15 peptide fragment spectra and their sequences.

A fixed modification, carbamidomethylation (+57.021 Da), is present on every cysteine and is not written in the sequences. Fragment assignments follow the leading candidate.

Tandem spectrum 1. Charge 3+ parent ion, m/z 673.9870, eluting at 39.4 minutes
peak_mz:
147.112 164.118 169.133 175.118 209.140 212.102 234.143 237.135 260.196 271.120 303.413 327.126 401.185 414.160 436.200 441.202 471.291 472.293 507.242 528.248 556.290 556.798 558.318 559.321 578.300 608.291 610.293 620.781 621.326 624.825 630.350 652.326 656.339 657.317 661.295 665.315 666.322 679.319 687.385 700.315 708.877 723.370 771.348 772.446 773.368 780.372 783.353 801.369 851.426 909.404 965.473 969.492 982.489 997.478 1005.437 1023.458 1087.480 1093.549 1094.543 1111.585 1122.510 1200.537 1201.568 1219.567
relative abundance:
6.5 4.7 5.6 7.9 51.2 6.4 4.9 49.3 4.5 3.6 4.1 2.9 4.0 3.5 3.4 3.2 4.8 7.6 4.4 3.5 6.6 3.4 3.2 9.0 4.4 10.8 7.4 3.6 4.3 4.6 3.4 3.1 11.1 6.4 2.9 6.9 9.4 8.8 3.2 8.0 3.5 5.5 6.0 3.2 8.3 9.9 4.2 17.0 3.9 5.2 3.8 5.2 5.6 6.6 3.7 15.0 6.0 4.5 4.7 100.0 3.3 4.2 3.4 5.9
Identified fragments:
147.112: y1
234.143: y2
271.120: b2-NH3
401.185: b7++
436.200: y4
441.202: b8-NH3++
507.242: y5
608.291: y6
610.293: y12++
620.781: b11++
679.319: y7
700.315: b6
773.368: a7
780.372: y8
783.353: b7-H2O
801.369: b7
909.404: y9
969.492: a9
997.478: b9
1005.437: y10-H2O
1023.458: y10
1122.510: y11
1201.568: y12-H2O
1219.567: y12
First choice: MRPNSNTPVNETATASDSK (99%)
Calculated monoisotopic mass: 2018.9327 Da
Bond coverage: 12 of 18
Organism: Homo sapiens
Measured neutral mass: 2018.939 Da

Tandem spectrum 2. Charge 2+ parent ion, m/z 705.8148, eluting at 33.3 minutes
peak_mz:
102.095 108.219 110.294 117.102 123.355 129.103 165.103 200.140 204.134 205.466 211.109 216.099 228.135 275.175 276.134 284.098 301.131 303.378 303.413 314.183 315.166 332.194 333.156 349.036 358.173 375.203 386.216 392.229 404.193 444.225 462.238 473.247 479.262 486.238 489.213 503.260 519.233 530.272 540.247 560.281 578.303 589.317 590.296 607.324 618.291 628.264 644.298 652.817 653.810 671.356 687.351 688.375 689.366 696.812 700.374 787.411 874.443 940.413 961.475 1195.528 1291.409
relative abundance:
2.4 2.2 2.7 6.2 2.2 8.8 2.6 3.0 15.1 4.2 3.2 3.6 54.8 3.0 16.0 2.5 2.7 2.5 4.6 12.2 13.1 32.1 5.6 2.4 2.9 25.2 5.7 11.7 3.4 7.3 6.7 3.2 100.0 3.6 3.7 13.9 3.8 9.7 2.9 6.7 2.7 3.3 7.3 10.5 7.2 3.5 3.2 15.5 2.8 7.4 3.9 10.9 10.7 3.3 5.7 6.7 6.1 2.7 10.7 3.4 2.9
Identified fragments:
216.099: b2
386.216: y3
473.247: y4
530.272: y5
696.812: precursor-H2O++
700.374: y7
787.411: y8
874.443: y9
961.475: y10
1195.528: y12
First choice: TNSM[Oxidation]SSSGLGSPNR (90%)
Calculated monoisotopic mass: 1409.6205 Da
Bond coverage: 8 of 13
Organism: Homo sapiens
Measured neutral mass: 1409.615 Da

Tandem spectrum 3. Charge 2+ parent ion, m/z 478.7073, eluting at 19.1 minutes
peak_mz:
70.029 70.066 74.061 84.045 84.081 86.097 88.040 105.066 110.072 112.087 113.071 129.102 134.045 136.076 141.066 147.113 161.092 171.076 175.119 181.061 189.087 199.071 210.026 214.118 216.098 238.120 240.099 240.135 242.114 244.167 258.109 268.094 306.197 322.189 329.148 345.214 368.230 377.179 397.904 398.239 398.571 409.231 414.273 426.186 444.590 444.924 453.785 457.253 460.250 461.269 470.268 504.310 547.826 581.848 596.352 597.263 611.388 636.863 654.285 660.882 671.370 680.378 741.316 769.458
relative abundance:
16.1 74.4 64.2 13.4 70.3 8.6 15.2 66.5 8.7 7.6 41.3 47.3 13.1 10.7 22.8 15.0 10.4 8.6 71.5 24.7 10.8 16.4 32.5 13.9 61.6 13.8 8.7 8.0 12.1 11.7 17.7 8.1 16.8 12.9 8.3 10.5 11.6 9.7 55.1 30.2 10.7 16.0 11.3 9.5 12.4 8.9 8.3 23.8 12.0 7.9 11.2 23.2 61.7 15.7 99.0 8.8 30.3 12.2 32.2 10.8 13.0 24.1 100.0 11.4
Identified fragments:
84.045: Q-NH3 immonium
88.040: D immonium
112.087: R-NH3 immonium
136.076: Y immonium
175.119: y1
199.071: b2-NH3
216.098: b2
377.179: y3
426.186: y8-H2O++
597.263: y5
654.285: y6
741.316: y7
First choice: SQSGGYSDR (99%)
Calculated monoisotopic mass: 955.3995 Da
Bond coverage: 5 of 8
Organism: Homo sapiens
Measured neutral mass: 955.400 Da

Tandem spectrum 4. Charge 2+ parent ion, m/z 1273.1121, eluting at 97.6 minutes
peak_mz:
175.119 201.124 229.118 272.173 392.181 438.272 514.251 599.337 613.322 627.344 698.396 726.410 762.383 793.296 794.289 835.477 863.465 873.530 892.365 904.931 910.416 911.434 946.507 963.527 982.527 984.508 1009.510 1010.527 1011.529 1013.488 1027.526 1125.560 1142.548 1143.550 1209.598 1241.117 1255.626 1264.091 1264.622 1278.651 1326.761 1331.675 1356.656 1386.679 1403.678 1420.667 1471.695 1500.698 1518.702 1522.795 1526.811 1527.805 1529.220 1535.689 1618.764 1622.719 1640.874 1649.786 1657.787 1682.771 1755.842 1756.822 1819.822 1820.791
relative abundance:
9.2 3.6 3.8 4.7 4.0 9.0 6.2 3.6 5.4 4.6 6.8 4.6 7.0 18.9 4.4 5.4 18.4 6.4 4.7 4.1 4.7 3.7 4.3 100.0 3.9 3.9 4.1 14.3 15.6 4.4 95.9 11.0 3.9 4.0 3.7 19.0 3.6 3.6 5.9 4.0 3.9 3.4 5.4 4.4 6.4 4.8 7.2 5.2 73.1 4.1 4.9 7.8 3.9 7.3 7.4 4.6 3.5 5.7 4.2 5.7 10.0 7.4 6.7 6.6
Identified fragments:
175.119: y1
201.124: int. ID-CO
229.118: int. ID
514.251: b5
627.344: b6
726.410: b7
762.383: y6
863.465: b8
910.416: y15++
963.527: y9-CH4SO
1009.510: y9-H2O
1010.527: b9
1011.529: b9 isotope
1027.526: y9
1125.560: b10
1142.548: y10
1143.550: y10 isotope
1209.598: y11-CH4SO
1241.117: precursor-CH4SO++
1264.091: precursor-H2O++
1403.678: b12
1420.667: y12
1471.695: y13-CH4SO
1500.698: b13-H2O
1518.702: b13
1535.689: y13
1618.764: y14-CH4SO
1682.771: y14
1819.822: y15
First choice: LGIDDLVHFDFMDPPAPETLM[Oxidation]R (90%)
Calculated monoisotopic mass: 2544.2029 Da
Bond coverage: 10 of 21
Organism: Homo sapiens
Measured neutral mass: 2544.210 Da

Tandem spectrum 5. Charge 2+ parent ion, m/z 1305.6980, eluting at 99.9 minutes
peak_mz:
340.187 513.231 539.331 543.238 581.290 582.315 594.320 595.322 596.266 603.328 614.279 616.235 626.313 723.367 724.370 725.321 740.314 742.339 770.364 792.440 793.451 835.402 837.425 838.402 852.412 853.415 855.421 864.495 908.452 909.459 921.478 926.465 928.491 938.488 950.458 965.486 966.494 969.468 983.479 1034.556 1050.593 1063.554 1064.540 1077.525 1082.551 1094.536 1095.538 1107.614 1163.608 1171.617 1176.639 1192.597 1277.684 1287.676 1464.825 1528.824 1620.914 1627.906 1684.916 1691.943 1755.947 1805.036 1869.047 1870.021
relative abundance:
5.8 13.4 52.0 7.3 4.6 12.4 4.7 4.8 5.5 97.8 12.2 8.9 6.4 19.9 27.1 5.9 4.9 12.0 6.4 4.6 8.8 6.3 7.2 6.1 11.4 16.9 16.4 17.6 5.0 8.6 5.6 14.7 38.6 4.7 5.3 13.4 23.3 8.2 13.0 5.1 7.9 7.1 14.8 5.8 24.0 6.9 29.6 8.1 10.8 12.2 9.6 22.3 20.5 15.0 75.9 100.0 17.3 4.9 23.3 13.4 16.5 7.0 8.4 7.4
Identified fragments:
539.331: y5-CH4SO
543.238: b6
596.266: b7-H2O
603.328: y5
614.279: b7
742.339: b8
838.402: b9-NH3
855.421: b9
864.495: y8-CH4SO
908.452: b10-H2O
926.465: b10
928.491: y8
983.479: b11
1034.556: y20++
1050.593: y10-CH4SO
1064.540: b12-H2O
1082.551: b12
1107.614: y11-CH4SO
1171.617: y11
1464.825: y14-CH4SO
1528.824: y14
1620.914: y16-CH4SO
1627.906: y15
1684.916: y16
1691.943: y17-CH4SO
1755.947: y17
1805.036: y18-CH4SO
1869.047: y18
First choice: GGGEELAQLAGVPFLGSVPLDPALM[Oxidation]R (90%)
Calculated monoisotopic mass: 2609.3523 Da
Bond coverage: 10 of 25
Organism: Homo sapiens
Measured neutral mass: 2609.381 Da

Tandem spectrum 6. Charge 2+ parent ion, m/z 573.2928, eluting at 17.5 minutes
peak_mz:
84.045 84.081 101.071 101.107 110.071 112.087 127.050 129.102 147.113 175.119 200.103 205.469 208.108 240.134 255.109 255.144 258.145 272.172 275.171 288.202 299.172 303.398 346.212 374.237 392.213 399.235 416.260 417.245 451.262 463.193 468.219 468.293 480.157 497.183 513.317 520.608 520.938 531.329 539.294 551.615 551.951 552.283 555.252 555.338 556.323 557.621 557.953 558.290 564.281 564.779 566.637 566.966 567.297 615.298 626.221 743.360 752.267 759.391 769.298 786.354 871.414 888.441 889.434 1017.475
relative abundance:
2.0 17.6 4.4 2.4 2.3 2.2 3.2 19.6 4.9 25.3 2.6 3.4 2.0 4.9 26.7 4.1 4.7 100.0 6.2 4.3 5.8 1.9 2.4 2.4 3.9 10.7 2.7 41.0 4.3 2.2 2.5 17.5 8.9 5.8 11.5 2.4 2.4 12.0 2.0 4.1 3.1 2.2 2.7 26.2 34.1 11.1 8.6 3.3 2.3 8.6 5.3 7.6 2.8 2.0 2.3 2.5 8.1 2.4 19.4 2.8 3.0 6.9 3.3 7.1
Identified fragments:
84.045: E-H2O immonium
84.081: K-NH3 immonium
101.071: Q immonium
101.107: a1
129.102: y1-H2O
147.113: y1
240.134: b2-H2O
258.145: b2
275.171: y2
564.779: precursor-NH3++
615.298: b5
743.360: b6
759.391: y6
871.414: b7
888.441: y7
1017.475: y8
First choice: KEEEVQQQK (90%)
Calculated monoisotopic mass: 1144.5724 Da
Bond coverage: 7 of 8
Organism: Homo sapiens
Measured neutral mass: 1144.571 Da

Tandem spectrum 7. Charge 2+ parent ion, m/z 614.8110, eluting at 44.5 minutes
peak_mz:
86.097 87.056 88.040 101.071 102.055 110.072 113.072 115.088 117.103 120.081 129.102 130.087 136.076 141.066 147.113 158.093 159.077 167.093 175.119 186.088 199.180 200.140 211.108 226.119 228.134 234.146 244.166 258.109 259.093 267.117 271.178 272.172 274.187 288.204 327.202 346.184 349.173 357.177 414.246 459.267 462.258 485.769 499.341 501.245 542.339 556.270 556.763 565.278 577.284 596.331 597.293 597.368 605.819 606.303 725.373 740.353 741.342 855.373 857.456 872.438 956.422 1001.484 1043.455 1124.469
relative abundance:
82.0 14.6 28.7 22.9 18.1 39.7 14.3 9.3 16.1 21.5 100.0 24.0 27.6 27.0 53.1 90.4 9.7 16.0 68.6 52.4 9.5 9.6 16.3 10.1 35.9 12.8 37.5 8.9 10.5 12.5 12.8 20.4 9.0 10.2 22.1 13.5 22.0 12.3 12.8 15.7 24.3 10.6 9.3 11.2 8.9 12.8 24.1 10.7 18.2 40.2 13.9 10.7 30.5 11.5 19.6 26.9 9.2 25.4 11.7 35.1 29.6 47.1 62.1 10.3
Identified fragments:
86.097: L/I immonium
87.056: N immonium
101.071: Q immonium
102.055: E immonium
110.072: H immonium
120.081: F immonium
158.093: y1-NH3
175.119: y1
200.140: a2
211.108: b2-NH3
228.134: b2
346.184: y3
357.177: b3
459.267: y4
501.245: y8++
556.270: y9-H2O++
556.763: y9-NH3++
565.278: y9++
596.331: y5
725.373: y6
872.438: y7
1001.484: y8
First choice: VQEFEHINGR (99%)
Calculated monoisotopic mass: 1227.5996 Da
Bond coverage: 8 of 9
Organism: Homo sapiens
Measured neutral mass: 1227.607 Da

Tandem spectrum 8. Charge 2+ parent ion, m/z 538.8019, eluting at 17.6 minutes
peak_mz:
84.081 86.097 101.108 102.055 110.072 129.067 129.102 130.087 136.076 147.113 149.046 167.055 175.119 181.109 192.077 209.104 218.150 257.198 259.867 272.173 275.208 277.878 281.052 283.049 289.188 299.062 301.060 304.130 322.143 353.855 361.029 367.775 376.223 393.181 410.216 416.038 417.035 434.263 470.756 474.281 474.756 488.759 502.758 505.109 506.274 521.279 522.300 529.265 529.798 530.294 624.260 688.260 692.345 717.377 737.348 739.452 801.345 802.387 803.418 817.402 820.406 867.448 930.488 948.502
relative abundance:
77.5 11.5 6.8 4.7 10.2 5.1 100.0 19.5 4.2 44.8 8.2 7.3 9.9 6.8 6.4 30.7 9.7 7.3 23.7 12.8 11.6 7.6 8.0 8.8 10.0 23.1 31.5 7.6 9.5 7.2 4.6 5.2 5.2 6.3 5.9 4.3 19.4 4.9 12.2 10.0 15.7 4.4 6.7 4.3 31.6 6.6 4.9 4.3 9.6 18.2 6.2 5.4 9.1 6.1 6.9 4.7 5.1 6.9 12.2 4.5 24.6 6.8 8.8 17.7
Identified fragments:
84.081: K-NH3 immonium
86.097: L/I immonium
101.108: a1
102.055: E immonium
129.102: y1-H2O
130.087: y1-NH3
147.113: y1
257.198: b2
434.263: y4
474.756: y8++
529.798: precursor-H2O++
530.294: precursor-NH3++
692.345: y6
802.387: y7-H2O
817.402: b7
820.406: y7
930.488: b8
948.502: y8
First choice: KKQEESSLK (99%)
Calculated monoisotopic mass: 1075.5873 Da
Bond coverage: 6 of 8
Organism: Homo sapiens
Measured neutral mass: 1075.589 Da

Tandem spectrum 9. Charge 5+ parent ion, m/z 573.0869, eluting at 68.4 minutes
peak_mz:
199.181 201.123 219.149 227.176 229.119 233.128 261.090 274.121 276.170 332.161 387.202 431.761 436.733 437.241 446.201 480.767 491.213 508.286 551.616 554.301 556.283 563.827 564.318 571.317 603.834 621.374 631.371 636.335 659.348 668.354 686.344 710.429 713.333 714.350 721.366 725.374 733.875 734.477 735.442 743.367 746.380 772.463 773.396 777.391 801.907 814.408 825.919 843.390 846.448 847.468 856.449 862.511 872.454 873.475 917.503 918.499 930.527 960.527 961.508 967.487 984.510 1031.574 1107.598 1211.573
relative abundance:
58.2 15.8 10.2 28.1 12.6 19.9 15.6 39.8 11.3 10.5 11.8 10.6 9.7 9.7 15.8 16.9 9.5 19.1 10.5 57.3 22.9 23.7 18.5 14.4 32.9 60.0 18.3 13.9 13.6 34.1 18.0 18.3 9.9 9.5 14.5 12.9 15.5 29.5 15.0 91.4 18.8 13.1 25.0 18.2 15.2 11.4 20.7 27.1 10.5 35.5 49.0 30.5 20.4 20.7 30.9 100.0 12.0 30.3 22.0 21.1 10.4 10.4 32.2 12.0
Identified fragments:
276.170: b2
332.161: int. PAY
446.201: int. PAYN
480.767: y8++
491.213: int. PYTE
554.301: y9++
603.834: y10++
659.348: y11-H2O++
668.354: y11++
710.429: y6
714.350: y18+++
721.366: b6
733.875: y12++
777.391: y13++
825.919: y14++
960.527: y8
1107.598: y9
1211.573: b10
First choice: FKPAYNPYTEPSMEVFSYHQGLKK (90%)
Calculated monoisotopic mass: 2860.3894 Da
Bond coverage: 10 of 23
Organism: Homo sapiens
Measured neutral mass: 2860.398 Da

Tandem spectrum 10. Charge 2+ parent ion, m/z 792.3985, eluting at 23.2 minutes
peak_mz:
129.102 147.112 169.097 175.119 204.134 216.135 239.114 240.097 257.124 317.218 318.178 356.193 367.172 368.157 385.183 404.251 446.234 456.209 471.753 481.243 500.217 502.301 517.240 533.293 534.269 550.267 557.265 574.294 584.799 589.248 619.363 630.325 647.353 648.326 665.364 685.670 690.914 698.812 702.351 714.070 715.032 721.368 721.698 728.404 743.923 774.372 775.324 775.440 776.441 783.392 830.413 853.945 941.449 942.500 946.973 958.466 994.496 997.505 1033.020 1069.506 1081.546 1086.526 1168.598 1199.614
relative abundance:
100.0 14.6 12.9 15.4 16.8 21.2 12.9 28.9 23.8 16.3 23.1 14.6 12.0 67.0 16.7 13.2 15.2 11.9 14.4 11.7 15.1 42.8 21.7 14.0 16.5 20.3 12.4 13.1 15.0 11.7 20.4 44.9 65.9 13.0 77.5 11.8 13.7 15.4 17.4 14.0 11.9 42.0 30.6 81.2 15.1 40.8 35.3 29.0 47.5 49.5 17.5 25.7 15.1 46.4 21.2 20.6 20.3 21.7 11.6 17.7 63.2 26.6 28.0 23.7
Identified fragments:
129.102: y1-H2O
147.112: y1
239.114: b2-H2O
240.097: b2-NH3
257.124: b2
318.178: y3
367.172: b3-H2O
368.157: b3-NH3
385.183: b3
446.234: y4
481.243: b4-NH3
557.265: y5-NH3
574.294: y5
702.351: y6
783.392: precursor-H2O++
830.413: y7
941.449: y8-NH3
958.466: y8
1069.506: y9-NH3
1086.526: y9
1199.614: y10
First choice: QQQLQQQQQQGNK (99%)
Calculated monoisotopic mass: 1582.7812 Da
Bond coverage: 10 of 12
Organism: Homo sapiens
Measured neutral mass: 1582.782 Da

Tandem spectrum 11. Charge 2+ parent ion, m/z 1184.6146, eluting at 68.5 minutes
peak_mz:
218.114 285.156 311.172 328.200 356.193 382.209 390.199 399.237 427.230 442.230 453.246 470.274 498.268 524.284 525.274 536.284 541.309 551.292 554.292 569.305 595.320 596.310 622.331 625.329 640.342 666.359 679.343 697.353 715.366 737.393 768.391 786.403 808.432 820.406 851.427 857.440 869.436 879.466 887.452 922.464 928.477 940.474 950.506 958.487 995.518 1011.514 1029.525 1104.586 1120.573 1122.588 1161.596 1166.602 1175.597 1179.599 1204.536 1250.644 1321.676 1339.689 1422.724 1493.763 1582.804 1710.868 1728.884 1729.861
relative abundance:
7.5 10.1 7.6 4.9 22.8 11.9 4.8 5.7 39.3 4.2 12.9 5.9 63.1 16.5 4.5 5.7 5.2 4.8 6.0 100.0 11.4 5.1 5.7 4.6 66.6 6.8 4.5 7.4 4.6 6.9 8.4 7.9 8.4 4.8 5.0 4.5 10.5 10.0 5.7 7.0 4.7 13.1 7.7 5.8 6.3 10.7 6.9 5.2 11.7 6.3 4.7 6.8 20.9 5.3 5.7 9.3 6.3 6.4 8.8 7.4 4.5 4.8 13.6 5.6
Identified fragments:
218.114: y2
285.156: b4
311.172: int. AAAP
328.200: a5
356.193: b5
382.209: int. PAAAA
390.199: y4
399.237: a6
427.230: b6
442.230: int. PTTAA
470.274: a7
498.268: b7
541.309: a8
551.292: b8-H2O
569.305: b8
622.331: b9-H2O
640.342: b9
737.393: b10
808.432: b11
879.466: b12
950.506: b13
1104.586: b15-H2O
1122.588: b15
1175.597: y13
1710.868: y20-H2O
1728.884: y20
First choice: AAAAAAAAAPAAAATAPTTAATTAATAAQ (99%)
Calculated monoisotopic mass: 2367.2030 Da
Bond coverage: 14 of 28
Organism: Homo sapiens
Measured neutral mass: 2367.215 Da

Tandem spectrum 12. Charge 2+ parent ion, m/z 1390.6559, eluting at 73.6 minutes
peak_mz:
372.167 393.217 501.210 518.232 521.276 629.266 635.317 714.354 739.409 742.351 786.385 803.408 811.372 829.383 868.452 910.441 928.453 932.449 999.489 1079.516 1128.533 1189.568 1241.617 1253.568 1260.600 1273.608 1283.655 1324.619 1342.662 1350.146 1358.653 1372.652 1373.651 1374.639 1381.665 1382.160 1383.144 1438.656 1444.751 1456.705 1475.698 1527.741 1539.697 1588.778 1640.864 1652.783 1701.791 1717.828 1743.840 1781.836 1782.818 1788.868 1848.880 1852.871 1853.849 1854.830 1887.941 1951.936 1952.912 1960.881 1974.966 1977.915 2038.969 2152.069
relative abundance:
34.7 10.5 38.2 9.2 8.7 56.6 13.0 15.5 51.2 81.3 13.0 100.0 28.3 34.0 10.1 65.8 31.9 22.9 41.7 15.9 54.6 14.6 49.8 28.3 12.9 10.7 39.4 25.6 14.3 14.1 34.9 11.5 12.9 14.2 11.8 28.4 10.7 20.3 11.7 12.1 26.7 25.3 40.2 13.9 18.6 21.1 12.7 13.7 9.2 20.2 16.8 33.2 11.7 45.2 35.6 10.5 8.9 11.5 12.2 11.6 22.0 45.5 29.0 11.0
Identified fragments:
372.167: b3
393.217: y3
501.210: b4
521.276: y4
629.266: b5
635.317: y5
714.354: a6
739.409: y7-CH4SO
742.351: b6
786.385: y7-NH3
803.408: y7
811.372: y14-NH3++
868.452: y8-CH4SO
932.449: y8
1079.516: y9
1273.608: y22++
1358.653: precursor-CH4SO++
1381.665: precursor-H2O++
1382.160: precursor-NH3++
1701.791: b15
1848.880: b16
1960.881: b17-NH3
1974.966: y18-CH4SO
1977.915: b17
2038.969: y18
2152.069: y19
First choice: AYHEQLTVAEITNACFEPANQM[Oxidation]VK (90%)
Calculated monoisotopic mass: 2779.2946 Da
Bond coverage: 11 of 23
Organism: Homo sapiens
Measured neutral mass: 2779.297 Da

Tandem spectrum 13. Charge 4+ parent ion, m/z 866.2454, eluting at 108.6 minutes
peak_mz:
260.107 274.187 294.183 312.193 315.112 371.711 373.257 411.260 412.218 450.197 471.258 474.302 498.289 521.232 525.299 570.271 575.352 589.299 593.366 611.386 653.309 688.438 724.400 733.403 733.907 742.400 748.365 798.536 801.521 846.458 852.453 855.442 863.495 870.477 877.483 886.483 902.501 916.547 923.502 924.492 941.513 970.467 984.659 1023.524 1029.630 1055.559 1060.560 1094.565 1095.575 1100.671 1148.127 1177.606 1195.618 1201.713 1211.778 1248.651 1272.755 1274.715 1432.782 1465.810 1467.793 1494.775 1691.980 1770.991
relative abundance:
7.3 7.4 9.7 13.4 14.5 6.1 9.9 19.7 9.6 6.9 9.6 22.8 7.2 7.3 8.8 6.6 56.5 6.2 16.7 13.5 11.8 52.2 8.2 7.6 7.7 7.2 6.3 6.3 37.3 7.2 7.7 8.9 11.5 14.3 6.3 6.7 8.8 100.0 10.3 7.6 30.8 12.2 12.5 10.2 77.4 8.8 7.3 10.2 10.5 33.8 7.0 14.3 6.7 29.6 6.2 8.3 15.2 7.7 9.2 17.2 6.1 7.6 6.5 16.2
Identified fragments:
260.107: int. MQ
274.187: y2
294.183: int. IPT-H2O
312.193: int. IPT
373.257: y3
411.260: int. PTLV
412.218: int. PADK
474.302: y4
498.289: int. PTLVS
570.271: int. PAGLCA
575.352: y5
688.438: y6
733.403: y21+++
801.521: y7
877.483: y17-NH3++
916.547: y8
1029.630: y9
1100.671: y10
1148.127: y22++
1201.713: y11
1272.755: y12
1432.782: y13
1691.980: b16
1770.991: y17
First choice: LIPTLVSIMQAPADKIPAGLCATAIDILTTVVR (90%)
Calculated monoisotopic mass: 3460.9401 Da
Bond coverage: 15 of 32
Organism: Homo sapiens
Measured neutral mass: 3460.952 Da

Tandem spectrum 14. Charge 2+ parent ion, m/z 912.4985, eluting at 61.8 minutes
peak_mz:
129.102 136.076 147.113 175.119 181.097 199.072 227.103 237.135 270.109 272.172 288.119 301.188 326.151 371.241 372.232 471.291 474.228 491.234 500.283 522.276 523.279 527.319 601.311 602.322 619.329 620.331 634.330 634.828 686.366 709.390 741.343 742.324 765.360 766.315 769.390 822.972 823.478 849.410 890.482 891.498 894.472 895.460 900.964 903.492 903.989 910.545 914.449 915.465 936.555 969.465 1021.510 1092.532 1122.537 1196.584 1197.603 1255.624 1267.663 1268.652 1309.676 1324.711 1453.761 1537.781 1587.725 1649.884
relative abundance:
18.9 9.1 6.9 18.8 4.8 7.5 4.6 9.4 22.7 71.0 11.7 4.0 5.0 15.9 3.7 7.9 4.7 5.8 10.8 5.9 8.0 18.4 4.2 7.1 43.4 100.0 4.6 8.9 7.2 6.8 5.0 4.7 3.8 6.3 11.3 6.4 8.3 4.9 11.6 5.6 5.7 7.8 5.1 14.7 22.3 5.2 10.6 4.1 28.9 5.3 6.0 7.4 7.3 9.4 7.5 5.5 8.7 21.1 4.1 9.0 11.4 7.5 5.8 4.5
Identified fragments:
175.119: y1
371.241: y3
500.283: y4
686.366: y12++
903.492: precursor-H2O++
903.989: precursor-NH3++
910.545: b8
1255.624: y11-NH3
1324.711: b12
1453.761: b13
1649.884: b15
First choice: LPLEVTTRPSTEEPVR (90%)
Calculated monoisotopic mass: 1822.9789 Da
Bond coverage: 5 of 15
Organism: Homo sapiens
Measured neutral mass: 1822.982 Da

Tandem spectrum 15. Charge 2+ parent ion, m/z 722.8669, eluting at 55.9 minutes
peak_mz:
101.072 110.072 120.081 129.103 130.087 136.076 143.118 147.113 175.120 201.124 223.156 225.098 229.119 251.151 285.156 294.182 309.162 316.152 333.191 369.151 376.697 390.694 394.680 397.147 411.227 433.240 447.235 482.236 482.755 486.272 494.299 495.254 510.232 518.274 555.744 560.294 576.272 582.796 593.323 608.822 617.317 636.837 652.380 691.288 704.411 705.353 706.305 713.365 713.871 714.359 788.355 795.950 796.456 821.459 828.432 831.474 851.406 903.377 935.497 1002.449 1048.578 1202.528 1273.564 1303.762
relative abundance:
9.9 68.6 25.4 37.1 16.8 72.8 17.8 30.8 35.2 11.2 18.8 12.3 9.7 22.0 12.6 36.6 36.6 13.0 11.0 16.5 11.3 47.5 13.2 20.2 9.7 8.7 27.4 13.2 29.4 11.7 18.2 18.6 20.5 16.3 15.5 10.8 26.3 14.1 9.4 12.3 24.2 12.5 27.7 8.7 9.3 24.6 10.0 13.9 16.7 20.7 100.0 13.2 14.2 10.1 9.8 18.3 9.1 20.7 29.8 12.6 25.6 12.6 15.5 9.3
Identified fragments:
101.072: Q immonium
110.072: H immonium
120.081: F immonium
129.103: y1-H2O
130.087: y1-NH3
147.113: y1
294.182: y2
369.151: a4
397.147: b4
411.227: y7++
482.236: a5
495.254: y4
510.232: b5
576.272: b11++
593.323: y10++
636.837: y11++
705.353: y6-NH3
714.359: precursor-NH3++
821.459: y7
851.406: b8
935.497: y8
1048.578: y9
First choice: GDSHLNVQVSNFK (99%)
Calculated monoisotopic mass: 1443.7106 Da
Bond coverage: 9 of 12
Organism: Homo sapiens
Measured neutral mass: 1443.719 Da

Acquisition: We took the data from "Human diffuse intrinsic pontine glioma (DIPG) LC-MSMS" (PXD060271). Sample from Homo sapiens. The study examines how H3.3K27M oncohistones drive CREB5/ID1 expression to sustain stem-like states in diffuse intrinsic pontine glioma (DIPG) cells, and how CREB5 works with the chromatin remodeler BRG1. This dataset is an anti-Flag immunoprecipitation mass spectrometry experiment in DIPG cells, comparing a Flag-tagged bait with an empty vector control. Sample details: material: cells; extract: anti-Flag immunoprecipitation. Digested with trypsin. Spectra were recorded on Q Exactive HF using HCD fragmentation.